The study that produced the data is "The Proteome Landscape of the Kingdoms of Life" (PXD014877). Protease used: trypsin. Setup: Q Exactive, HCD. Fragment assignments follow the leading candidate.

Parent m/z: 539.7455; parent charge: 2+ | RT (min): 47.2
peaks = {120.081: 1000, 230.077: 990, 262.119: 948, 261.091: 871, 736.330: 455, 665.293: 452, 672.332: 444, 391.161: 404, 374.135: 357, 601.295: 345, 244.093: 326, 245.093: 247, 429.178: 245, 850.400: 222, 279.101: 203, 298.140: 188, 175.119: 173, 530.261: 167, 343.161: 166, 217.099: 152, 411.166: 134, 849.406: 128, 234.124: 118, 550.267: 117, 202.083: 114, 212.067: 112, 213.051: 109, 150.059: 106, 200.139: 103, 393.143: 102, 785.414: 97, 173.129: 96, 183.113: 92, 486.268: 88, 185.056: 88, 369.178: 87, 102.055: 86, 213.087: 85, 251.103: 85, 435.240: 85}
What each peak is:
y1 +R	175.119
y3 +IM[Oxidation]	435.240
y4 +D	550.267
y5 +D	665.293
y6 +A	736.330
b2 +DN	230.077
b3 +L	343.161
y4-CH4SO	486.268
y5-CH4SO	601.295
y6-CH4SO	672.332
y7-CH4SO	785.414
b2-H2O	212.067
b2-NH3	213.051
a2	202.083
Top hit: DNLADDIM[Oxidation]R, probability 99%
Theoretical neutral mass: 1077.4761 Da | Precursor error: +0.3 ppm | Explained intensity: 36% | Backbone bonds with an ion: 6 of 8 | Protein match: Vimentin (VIM, P09654) | Residues: 170-178 | Neutral mass: 1077.476 Da | Order taken from the database: D1-N2, I7-M8